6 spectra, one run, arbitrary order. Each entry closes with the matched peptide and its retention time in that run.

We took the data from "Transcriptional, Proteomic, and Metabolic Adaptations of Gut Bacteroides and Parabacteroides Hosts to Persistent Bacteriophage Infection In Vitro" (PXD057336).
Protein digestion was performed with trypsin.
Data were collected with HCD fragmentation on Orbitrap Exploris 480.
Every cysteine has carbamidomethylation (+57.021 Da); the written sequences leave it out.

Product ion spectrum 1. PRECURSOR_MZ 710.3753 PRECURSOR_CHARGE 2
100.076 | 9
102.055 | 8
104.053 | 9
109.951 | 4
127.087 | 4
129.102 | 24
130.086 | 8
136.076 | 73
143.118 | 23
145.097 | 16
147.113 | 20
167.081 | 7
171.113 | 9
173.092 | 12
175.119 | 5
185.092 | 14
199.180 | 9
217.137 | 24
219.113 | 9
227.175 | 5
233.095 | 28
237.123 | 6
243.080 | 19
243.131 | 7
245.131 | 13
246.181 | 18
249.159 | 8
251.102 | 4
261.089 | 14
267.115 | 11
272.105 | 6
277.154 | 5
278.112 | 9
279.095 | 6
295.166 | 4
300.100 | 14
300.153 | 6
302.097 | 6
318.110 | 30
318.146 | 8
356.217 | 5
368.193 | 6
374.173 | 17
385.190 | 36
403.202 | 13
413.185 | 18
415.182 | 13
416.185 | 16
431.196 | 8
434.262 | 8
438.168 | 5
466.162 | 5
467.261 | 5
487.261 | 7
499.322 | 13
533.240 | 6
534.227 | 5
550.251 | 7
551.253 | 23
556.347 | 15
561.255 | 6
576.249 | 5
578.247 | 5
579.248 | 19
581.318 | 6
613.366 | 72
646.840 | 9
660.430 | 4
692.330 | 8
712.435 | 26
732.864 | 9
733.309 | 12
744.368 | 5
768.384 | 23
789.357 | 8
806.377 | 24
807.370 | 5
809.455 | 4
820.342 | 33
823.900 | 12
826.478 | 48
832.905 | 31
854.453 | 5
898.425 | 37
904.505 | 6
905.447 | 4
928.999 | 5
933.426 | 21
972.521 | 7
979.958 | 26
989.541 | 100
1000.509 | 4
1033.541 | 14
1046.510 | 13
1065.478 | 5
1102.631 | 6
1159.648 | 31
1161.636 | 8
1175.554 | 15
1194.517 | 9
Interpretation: EMGIYNVGGPGVVK
Estimated confidence: fairly confident
Also possible: none
Labelled peaks: [(102.055, "a1"), (104.053, "imm M"), (129.102, "y1-H2O"), (130.086, "y1-NH3"), (136.076, "imm Y"), (143.118, "int(GI-CO)"), (147.113, "y1"), (171.113, "int(GI)"), (233.095, "a2"), (243.080, "b2-H2O"), (246.181, "y2"), (249.159, "int(IY-CO)"), (261.089, "b2"), (277.154, "int(IY)"), (278.112, "int(YN)"), (300.100, "b3-H2O"), (318.110, "b3"), (403.202, "a4"), (413.185, "b4-H2O"), (431.196, "b4"), (499.322, "y5"), (556.347, "y6"), (576.249, "b5-H2O"), (613.366, "y7"), (712.435, "y8"), (789.357, "b7-H2O"), (807.370, "b7"), (809.455, "y9-NH3"), (826.478, "y9"), (972.521, "y10-NH3"), (989.541, "y10"), (1102.631, "y11"), (1159.648, "y12")]
Probable second peptide in the scan: IIECVPNFSEGR, 2+, precursor 710.85. Ions: y1 175.119, b2 227.175, b3 356.217, y7 806.377, y8 905.447, y9 1065.478, y10 1194.517
RT (min): 68.8

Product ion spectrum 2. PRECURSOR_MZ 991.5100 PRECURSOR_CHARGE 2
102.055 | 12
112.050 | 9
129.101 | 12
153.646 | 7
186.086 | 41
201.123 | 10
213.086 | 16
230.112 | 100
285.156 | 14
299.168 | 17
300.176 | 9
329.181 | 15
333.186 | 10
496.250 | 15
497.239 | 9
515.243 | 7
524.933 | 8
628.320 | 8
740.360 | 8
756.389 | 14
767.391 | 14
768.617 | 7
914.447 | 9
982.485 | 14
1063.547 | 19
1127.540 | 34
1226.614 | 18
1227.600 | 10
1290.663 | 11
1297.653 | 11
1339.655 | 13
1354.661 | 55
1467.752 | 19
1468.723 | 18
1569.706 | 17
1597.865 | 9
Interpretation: GQVTELGAVNVM[Oxidation]TGIYTGR
Estimated confidence: fairly confident
Also possible: none
Labelled peaks: [(102.055, "imm E"), (186.086, "b2"), (201.123, "int(VT)"), (285.156, "b3"), (329.181, "int(QVT)"), (333.186, "y3"), (496.250, "y4"), (497.239, "b5-H2O"), (515.243, "b5"), (628.320, "b6"), (756.389, "b8"), (767.391, "y7"), (914.447, "y8"), (982.485, "parent-H2O²⁺"), (1063.547, "y10-CH4SO"), (1127.540, "y10"), (1226.614, "y11"), (1297.653, "y12"), (1354.661, "y13"), (1467.752, "y14"), (1468.723, "b15-H2O")]
RT (min): 118.5

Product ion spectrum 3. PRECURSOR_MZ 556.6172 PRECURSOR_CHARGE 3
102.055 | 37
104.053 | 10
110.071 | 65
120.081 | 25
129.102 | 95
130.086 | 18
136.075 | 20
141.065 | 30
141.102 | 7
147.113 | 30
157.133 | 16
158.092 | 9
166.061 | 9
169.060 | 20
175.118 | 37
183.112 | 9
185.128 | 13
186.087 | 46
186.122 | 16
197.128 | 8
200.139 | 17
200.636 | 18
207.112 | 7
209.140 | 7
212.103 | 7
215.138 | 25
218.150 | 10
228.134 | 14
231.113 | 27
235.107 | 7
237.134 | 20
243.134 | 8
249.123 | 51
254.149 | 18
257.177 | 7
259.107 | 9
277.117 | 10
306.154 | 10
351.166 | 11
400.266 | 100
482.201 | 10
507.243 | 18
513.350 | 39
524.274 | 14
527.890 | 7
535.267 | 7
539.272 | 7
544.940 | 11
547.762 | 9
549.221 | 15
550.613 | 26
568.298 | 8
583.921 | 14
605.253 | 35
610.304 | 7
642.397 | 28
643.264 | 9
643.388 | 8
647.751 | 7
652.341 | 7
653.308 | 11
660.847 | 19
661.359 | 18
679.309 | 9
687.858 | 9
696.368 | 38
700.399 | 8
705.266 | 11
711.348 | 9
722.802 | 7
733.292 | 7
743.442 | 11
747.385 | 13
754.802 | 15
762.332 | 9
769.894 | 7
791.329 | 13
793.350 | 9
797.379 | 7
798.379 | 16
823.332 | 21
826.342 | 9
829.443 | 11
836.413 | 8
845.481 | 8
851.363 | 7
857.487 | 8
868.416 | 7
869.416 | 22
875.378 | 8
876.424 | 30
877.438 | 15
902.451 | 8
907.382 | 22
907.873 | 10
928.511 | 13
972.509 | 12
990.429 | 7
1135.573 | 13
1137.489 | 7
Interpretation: EFAGKYDNTEIPKR
Estimated confidence: confident
Also possible: none
Labelled peaks: [(102.055, "a1"), (120.081, "imm F"), (136.075, "imm Y"), (158.092, "y1-NH3"), (175.118, "y1"), (200.636, "y3²⁺"), (249.123, "a2"), (257.177, "y4²⁺"), (259.107, "b2-H2O"), (277.117, "b2"), (400.266, "y3"), (513.350, "y4"), (550.613, "parent-H2O³⁺"), (568.298, "y9²⁺"), (642.397, "y5"), (652.341, "y11-NH3²⁺"), (660.847, "y11²⁺"), (679.309, "b6-NH3"), (687.858, "y12-NH3²⁺"), (696.368, "y12²⁺"), (743.442, "y6"), (769.894, "y13²⁺"), (793.350, "b7-H2O"), (857.487, "y7"), (907.382, "b8-H2O"), (972.509, "y8"), (1135.573, "y9"), (1137.489, "b10-H2O")]
RT (min): 42.5

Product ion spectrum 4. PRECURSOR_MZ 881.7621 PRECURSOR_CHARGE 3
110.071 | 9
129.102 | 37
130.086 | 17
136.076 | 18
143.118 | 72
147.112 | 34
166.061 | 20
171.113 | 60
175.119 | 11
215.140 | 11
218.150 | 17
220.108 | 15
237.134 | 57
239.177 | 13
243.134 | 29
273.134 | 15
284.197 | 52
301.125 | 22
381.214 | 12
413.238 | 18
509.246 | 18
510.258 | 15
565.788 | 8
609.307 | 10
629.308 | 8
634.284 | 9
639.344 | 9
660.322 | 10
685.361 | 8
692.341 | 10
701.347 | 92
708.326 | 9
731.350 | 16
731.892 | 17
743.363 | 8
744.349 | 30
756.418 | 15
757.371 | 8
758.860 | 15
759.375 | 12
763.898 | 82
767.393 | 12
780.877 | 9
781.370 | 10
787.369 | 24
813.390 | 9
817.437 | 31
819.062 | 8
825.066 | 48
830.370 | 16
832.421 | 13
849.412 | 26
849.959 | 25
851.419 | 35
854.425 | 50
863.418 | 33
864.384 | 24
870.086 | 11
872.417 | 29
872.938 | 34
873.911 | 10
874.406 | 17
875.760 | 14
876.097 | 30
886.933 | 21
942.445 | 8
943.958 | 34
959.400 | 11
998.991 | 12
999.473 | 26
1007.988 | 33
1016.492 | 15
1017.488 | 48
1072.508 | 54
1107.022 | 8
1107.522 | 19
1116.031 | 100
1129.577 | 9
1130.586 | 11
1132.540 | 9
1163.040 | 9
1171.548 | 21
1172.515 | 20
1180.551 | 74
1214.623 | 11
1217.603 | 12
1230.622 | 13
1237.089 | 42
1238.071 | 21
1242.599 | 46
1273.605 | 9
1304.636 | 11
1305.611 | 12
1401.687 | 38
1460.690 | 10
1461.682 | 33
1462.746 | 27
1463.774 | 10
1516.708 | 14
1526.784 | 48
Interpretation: GLLESEQNAGKDPSSLYSKEEYAK
Estimated confidence: confident
Also possible: none
Labelled peaks: [(129.102, "y1-H2O"), (130.086, "y1-NH3"), (136.076, "imm Y"), (143.118, "a2"), (147.112, "y1"), (171.113, "b2"), (215.140, "int(LE-CO)"), (218.150, "y2"), (243.134, "int(LE)"), (284.197, "b3"), (381.214, "y3"), (413.238, "b4"), (509.246, "y8²⁺"), (510.258, "y4"), (565.788, "y9²⁺"), (609.307, "y10²⁺"), (629.308, "b6"), (692.341, "y12-H2O²⁺"), (701.347, "y12²⁺"), (757.371, "b7"), (758.860, "y13²⁺"), (767.393, "y6"), (787.369, "y21³⁺"), (825.066, "y22³⁺"), (851.419, "y15²⁺"), (854.425, "y7"), (875.760, "parent-H2O³⁺"), (876.097, "parent-H2O³⁺ 13C"), (886.933, "y16²⁺"), (942.445, "b9"), (943.958, "y17²⁺"), (998.991, "y18-H2O²⁺"), (999.473, "b10"), (1007.988, "y18²⁺"), (1017.488, "y8"), (1072.508, "y19²⁺"), (1107.022, "y20-H2O²⁺"), (1107.522, "y20-NH3²⁺"), (1116.031, "y20²⁺"), (1171.548, "y21-H2O²⁺"), (1180.551, "y21²⁺"), (1217.603, "y10"), (1237.089, "y22²⁺"), (1242.599, "b12"), (1304.636, "y11"), (1401.687, "y12"), (1516.708, "y13")]
RT (min): 55.3

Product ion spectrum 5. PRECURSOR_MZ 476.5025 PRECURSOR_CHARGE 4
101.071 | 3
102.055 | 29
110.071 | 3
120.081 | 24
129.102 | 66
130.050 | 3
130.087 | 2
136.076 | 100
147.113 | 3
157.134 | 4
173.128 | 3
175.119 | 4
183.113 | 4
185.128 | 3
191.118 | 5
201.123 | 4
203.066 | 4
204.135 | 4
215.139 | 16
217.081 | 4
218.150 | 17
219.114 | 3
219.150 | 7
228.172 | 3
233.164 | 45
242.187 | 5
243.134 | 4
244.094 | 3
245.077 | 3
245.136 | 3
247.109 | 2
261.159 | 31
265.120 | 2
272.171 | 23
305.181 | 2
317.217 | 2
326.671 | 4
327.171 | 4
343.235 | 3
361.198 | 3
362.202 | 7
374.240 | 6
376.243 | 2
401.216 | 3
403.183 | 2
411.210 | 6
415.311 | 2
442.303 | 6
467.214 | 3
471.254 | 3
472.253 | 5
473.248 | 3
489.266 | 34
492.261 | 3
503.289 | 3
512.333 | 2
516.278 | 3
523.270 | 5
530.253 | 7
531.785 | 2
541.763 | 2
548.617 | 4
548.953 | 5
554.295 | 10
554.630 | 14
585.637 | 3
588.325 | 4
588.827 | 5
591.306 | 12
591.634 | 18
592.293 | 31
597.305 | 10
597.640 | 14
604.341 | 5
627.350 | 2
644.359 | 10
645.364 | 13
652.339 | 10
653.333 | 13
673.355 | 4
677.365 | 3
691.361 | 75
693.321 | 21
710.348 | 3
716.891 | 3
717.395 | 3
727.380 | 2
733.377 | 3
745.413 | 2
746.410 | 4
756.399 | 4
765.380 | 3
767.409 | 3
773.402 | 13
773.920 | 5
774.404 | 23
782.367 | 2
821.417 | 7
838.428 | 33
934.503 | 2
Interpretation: LENNEKLQIKYEEPR
Estimated confidence: confident
Also possible: none
Labelled peaks: [(101.071, "imm Q"), (102.055, "imm E"), (136.076, "imm Y"), (175.119, "y1"), (215.139, "a2"), (243.134, "b2"), (272.171, "y2"), (401.216, "y3"), (411.210, "y6²⁺"), (472.253, "parent-NH3⁴⁺"), (516.278, "y12³⁺"), (523.270, "y8-NH3²⁺"), (530.253, "y4"), (531.785, "y8²⁺"), (554.295, "y13³⁺"), (554.630, "y13³⁺ 13C"), (588.325, "y9²⁺"), (588.827, "y9²⁺ 13C"), (597.305, "y14³⁺"), (597.640, "y14³⁺ 13C"), (693.321, "y5"), (710.348, "b6-H2O"), (716.891, "y11²⁺"), (717.395, "y11²⁺ 13C"), (773.920, "y12²⁺"), (821.417, "y6"), (934.503, "y7")]
Probable second peptide in the scan: KLTVSDEYNGVKA, 3+, precursor 475.25. Ions: y2 218.150, b2 242.187, y3 317.217, b3 343.235, y4 374.240, b4 442.303, b6 644.359, b7 773.402
RT (min): 46.7

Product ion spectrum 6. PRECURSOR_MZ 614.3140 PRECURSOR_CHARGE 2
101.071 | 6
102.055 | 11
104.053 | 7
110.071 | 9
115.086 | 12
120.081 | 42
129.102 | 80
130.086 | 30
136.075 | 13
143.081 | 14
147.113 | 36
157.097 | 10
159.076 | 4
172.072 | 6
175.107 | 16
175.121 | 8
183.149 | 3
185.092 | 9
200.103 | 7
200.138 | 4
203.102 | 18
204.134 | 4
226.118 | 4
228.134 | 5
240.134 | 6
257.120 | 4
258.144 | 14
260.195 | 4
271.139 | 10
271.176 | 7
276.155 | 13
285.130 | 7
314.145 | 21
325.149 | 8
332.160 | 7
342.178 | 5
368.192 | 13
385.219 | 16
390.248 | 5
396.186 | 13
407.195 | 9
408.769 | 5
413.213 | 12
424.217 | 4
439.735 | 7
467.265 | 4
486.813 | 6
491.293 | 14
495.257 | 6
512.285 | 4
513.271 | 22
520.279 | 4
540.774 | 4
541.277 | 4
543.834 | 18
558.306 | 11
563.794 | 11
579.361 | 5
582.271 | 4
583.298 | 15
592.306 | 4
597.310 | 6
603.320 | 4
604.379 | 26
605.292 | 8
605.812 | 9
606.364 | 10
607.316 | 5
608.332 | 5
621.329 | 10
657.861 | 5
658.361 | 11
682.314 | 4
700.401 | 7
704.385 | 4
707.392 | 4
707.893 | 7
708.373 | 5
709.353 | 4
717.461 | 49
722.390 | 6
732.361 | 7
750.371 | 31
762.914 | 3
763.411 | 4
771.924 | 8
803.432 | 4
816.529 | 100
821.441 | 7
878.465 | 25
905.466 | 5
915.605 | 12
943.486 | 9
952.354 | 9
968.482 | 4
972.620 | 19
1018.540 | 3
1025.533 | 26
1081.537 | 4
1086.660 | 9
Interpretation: TTFKETLMEK
Estimated confidence: fairly confident
Also possible: none
Labelled peaks: [(102.055, "imm E"), (104.053, "imm M"), (120.081, "imm F"), (129.102, "y1-H2O"), (130.086, "y1-NH3"), (147.113, "y1"), (175.107, "a2"), (185.092, "b2-H2O"), (203.102, "b2"), (258.144, "y2-H2O"), (276.155, "y2"), (332.160, "b3-H2O"), (407.195, "y3"), (439.735, "y7²⁺"), (513.271, "y8²⁺"), (520.279, "y4"), (563.794, "y9²⁺"), (603.320, "y5-H2O"), (621.329, "y5"), (732.361, "y6-H2O"), (750.371, "y6"), (803.432, "b7-H2O"), (821.441, "b7"), (878.465, "y7"), (1025.533, "y8")]
Probable second peptide in the scan: AANGVVILTSKR, 2+, precursor 614.87. Ions: b2 143.081, y1 175.121, b4 314.145, y3 390.248, b5 413.213, y4 491.293, b6 512.285, y5 604.379, y6 717.461, y7 816.529, y9 972.620, y10 1086.660
RT (min): 45.7